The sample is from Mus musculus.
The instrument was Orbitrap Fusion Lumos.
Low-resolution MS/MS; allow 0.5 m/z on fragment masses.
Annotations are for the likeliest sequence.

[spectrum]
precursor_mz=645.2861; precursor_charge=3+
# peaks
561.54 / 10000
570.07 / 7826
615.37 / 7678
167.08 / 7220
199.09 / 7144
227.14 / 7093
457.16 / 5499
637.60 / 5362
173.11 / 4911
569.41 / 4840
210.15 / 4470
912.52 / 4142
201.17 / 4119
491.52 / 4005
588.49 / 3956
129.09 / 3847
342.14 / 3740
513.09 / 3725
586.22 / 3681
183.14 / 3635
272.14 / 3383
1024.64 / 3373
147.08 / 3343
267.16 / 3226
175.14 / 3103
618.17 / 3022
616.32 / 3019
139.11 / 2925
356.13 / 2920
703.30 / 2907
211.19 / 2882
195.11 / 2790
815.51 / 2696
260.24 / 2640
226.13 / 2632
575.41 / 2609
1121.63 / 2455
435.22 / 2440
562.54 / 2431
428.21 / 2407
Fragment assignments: y1-H2O (129.09); y1 (147.08); y3++ (195.11); b2-H2O (199.09); y2 (260.24); b8++ (428.21); y8++ (457.16); y9-H3PO4++ (491.52); y11-H3PO4++ or y10++ (588.49); y5 (615.37); y5 isotope (616.32); y11++ (637.60); y7 (815.51); y8 (912.52)
Top hit: ESSDNQPPS(+79.97)PSLPEELK - 0.98
PTMs: phosphorylation on S9 | Chemical formula: C78H125N20O35P | Calculated mass: 1932.8354 Da | Bond coverage: 8 of 16 | Protein match: Capping protein-inhibiting regulator of actin dynamics (Cracd, Q5PR69) | Position in protein: 1068-1084 | Neutral mass: 1932.836 Da | Order taken from the database: E1-Q6, S11-L12, P13-E14